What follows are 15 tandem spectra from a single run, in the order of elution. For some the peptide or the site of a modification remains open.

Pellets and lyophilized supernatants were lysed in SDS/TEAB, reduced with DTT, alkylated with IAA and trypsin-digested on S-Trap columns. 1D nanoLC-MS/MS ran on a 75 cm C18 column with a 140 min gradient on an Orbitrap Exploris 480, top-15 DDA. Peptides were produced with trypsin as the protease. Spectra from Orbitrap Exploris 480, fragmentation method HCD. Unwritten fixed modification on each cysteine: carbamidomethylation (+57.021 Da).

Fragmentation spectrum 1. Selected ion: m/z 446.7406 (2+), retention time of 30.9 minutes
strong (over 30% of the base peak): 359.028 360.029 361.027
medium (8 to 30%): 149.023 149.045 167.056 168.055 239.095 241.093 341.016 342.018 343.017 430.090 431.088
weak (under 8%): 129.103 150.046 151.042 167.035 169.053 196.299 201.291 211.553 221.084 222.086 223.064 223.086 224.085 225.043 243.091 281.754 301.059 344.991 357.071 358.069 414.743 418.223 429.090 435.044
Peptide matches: unknown

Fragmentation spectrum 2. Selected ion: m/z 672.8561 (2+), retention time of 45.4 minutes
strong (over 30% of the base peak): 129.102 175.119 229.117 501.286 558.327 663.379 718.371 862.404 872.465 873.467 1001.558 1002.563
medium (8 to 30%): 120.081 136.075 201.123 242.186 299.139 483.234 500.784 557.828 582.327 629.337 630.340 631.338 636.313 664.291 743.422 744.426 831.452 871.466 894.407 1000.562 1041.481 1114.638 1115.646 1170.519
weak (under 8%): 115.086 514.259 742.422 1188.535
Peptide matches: none found
Seems to contain ions of: YYRPENAFER, 2+, precursor 672.81. Ions: 175.119 y1, 483.234 b3, 636.313 y5, 862.404 y7, 894.407 b7, 1041.481 b8, 1170.519 b9

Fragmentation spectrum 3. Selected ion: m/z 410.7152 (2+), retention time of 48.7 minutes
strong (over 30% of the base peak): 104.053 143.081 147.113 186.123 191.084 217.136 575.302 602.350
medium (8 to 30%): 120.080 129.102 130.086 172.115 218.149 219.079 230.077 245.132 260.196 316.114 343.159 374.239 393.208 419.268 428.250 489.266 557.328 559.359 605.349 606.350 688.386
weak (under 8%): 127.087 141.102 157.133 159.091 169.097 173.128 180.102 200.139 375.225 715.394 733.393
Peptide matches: {"SMIDNIK": "highly likely"}
Formula: C34H61N9O12S; Bond coverage: 6 of 6; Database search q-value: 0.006
Explained peaks: 104.053 immonium M, 129.102 y1-H2O, 130.086 y1-NH3, 147.113 y1, 191.084 a2, 217.136 internal MI-CO, 219.079 b2, 230.077 internal DN, 245.132 internal MI, 260.196 y2, 343.159 internal IDN, 374.239 y3, 489.266 y4, 602.350 y5, 733.393 y6

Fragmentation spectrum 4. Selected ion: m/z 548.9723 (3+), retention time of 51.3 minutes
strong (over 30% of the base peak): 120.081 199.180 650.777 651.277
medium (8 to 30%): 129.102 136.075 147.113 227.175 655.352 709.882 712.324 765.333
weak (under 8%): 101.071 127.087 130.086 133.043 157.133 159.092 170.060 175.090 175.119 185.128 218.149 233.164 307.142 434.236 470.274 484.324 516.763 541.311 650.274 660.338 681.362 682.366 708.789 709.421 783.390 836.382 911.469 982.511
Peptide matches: {"LIVSLSPHVHGGDSVK": "highly likely"}
Formula: C73H121N21O22; Bond coverage: 4 of 15; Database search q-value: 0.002; Protein: Ion-translocating oxidoreductase complex subunit D (rnfD, A0A414LKL2); Protein positions: 5-20
Explained peaks: 129.102 y1-H2O, 130.086 y1-NH3, 147.113 y1, 199.180 a2, 227.175 b2, 516.763 y10++, 660.338 y13++
Another precursor seems to contribute: RAEIANFQYDASTR, 3+, precursor 547.94. Ions: 175.119 y1, 434.236 y4, 470.274 b4, 541.311 b5, 655.352 b6, 712.324 y6

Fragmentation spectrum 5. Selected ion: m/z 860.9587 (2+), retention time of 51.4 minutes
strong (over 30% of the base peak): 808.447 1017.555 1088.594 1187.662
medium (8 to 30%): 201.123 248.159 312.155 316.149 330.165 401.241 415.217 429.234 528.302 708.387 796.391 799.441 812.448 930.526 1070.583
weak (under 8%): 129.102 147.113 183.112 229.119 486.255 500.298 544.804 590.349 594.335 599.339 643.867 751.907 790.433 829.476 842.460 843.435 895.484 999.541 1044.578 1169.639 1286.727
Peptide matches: {"LQEVVASTM(+15.99)VGGATLTK": "less likely", "LSDLGLPEHITSYFK selected as M+1": "less likely"}
Explained peaks (best match): 129.102 y1-H2O, 147.113 y1, 248.159 y2, 590.349 y6, 829.476 y9-CH4SO, 930.526 y10-CH4SO, 1017.555 y11-CH4SO, 1088.594 y12-CH4SO, 1187.662 y13-CH4SO, 1286.727 y14-CH4SO

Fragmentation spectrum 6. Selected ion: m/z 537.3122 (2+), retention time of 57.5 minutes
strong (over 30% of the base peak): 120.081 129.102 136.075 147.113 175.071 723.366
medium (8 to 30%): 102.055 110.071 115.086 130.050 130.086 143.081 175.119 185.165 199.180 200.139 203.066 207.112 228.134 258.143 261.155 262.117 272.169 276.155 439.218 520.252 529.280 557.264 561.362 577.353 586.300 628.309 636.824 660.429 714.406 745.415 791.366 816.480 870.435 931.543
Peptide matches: unidentified

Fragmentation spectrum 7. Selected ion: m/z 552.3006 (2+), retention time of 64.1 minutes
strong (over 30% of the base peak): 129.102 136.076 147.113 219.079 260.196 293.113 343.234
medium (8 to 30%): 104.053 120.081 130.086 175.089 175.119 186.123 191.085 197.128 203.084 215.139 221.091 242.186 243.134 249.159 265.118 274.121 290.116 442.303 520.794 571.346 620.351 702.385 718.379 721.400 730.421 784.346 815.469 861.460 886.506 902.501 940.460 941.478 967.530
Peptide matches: {"LEMVIEELK": "more likely than not"}
Explained peaks: 104.053 immonium M, 129.102 y1-H2O, 130.086 y1-NH3, 147.113 y1, 215.139 a2, 242.186 y2-H2O, 243.134 b2, 260.196 y2

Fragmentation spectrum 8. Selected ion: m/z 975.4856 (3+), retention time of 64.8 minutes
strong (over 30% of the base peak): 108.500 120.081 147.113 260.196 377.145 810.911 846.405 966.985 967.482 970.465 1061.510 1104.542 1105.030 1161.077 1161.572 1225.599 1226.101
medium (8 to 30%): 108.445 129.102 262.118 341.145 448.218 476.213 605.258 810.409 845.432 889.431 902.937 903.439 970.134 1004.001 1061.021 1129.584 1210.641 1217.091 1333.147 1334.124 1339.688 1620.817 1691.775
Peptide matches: unknown

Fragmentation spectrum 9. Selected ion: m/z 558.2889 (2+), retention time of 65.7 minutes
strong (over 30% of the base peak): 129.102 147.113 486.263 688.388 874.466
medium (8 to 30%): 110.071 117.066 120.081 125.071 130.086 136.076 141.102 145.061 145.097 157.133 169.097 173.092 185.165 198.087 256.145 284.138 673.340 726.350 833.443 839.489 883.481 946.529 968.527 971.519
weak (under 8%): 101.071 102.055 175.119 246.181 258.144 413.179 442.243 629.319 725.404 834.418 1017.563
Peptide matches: {"GSPWEAELVK": "highly likely"}
Formula: C51H78N12O16; Bond coverage: 5 of 9; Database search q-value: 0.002
Explained peaks: 102.055 immonium E, 117.066 a2, 129.102 y1-H2O, 130.086 y1-NH3, 145.061 b2, 147.113 y1, 246.181 y2, 256.145 internal PW-CO, 284.138 internal PW, 413.179 internal PWE, 486.263 y8++, 688.388 y6, 726.350 internal PWEAEL, 874.466 y7, 971.519 y8

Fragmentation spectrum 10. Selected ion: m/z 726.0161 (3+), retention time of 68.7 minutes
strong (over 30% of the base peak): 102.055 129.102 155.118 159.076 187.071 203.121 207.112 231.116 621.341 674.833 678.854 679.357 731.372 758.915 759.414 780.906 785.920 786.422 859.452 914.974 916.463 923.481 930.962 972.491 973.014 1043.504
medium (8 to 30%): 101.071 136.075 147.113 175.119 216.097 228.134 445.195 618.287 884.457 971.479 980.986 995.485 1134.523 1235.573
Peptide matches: unknown

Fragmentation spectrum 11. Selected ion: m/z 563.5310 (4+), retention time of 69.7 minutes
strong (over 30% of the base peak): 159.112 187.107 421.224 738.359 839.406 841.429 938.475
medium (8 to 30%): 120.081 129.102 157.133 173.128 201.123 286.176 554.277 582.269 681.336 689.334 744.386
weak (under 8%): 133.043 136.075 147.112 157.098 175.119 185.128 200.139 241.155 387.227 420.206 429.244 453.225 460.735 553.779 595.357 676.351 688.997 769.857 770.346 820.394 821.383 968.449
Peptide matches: no confident match
Seems to contain ions of: SVVTGVEMFR, 2+, precursor 562.79. Ions: 175.119 y1, 187.107 b2, 286.176 b3, 387.227 b4, 453.225 y3, 582.269 y4, 681.336 y5, 738.359 y6, 839.406 y7, 938.475 y8

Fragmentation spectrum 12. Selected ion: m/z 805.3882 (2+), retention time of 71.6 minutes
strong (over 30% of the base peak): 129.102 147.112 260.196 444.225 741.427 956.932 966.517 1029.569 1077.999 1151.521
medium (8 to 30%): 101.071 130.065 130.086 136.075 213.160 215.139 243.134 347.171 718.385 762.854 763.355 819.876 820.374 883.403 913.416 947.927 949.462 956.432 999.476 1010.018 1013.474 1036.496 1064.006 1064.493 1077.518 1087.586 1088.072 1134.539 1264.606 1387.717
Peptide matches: no peptide assigned

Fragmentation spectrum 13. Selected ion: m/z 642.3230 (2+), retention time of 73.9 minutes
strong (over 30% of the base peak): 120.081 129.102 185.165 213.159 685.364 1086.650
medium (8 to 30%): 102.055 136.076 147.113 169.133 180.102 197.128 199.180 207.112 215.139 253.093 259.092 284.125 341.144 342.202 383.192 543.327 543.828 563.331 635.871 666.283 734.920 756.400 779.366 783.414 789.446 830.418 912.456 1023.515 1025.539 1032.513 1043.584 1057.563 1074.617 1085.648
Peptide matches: {"EEIEGYGIAFR": "about even"}
Explained peaks: 102.055 a1, 120.081 immonium F, 136.076 immonium Y, 259.092 b2, 563.331 y5, 783.414 y7, 912.456 y8, 1025.539 y9

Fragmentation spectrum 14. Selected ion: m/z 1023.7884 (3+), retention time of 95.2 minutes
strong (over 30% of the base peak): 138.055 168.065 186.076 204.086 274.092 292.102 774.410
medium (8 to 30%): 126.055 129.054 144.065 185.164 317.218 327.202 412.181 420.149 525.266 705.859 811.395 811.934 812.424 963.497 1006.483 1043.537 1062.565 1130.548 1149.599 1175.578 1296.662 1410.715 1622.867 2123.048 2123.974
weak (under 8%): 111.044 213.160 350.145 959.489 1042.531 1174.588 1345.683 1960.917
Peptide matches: unassigned

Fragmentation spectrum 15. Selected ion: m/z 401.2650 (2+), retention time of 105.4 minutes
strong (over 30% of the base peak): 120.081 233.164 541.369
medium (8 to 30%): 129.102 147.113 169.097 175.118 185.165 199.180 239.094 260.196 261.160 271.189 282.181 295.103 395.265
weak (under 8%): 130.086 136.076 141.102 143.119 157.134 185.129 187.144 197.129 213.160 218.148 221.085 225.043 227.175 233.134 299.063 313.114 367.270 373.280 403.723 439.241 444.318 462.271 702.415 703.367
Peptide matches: {"FLPAILK": "highly likely"}
Formula: C41H68N8O8; Bond coverage: 5 of 6; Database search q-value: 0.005
Explained peaks: 120.081 immonium F, 129.102 y1-H2O, 130.086 y1-NH3, 141.102 internal PA-CO, 147.113 y1, 157.134 internal AI-CO, 169.097 internal PA, 185.129 internal AI, 199.180 internal IL-CO, 227.175 internal IL, 233.164 a2, 260.196 y2, 261.160 b2, 271.189 y5++, 282.181 internal LPA, 373.280 y3, 395.265 internal LPAI, 444.318 y4, 541.369 y5